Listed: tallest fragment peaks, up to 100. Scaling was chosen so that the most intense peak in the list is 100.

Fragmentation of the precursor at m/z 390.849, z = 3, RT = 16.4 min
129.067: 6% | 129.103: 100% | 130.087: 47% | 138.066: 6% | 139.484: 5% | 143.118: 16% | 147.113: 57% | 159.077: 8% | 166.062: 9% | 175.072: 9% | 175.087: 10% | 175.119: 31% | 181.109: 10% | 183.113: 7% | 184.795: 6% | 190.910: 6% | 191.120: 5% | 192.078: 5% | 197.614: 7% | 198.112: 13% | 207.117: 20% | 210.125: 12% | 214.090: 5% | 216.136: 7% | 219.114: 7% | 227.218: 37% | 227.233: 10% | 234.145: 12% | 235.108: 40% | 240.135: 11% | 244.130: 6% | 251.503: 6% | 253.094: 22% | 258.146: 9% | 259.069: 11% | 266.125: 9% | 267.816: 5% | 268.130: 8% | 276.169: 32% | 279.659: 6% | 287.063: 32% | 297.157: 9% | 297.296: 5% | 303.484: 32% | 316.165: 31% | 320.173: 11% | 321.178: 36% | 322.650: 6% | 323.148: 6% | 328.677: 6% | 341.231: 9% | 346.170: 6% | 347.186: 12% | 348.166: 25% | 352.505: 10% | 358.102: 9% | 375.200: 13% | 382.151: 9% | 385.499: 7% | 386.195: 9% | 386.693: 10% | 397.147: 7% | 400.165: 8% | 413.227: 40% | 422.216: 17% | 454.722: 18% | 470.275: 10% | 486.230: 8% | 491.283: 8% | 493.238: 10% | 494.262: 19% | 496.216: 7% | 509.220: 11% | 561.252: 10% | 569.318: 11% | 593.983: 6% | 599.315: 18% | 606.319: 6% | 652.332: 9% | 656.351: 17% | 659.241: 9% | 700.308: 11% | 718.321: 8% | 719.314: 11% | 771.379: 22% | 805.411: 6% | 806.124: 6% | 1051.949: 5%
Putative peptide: DFHDSGVHTR 0.99
Modified residues: none
Molecular formula: C49H71N17O17
Theoretical neutral mass: 1169.5214 Da
Share of listed intensity explained: 27%
Cleavages seen: 9 of 9
Measured neutral mass: 1169.525 Da
Residues the ladder does not order: none
Peak labels: 175.119 is y1; 198.112 is y3-H2O++; 207.117 is y3++; 235.108 is a2; 244.130 is internal-SGV; 276.169 is y2; 303.484 is y8+++; 328.677 is y6++; 352.505 is y9+++; 382.151 is b3-H2O; 386.195 is y7++; 397.147 is internal-HDSG; 400.165 is b3; 413.227 is y3; 454.722 is y8++; 569.318 is y5; 656.351 is y6; 659.241 is b6; 771.379 is y7

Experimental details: Taxonomy: Danio rerio. Digestion of the proteins employed trypsin. The method of fragmentation was HCD.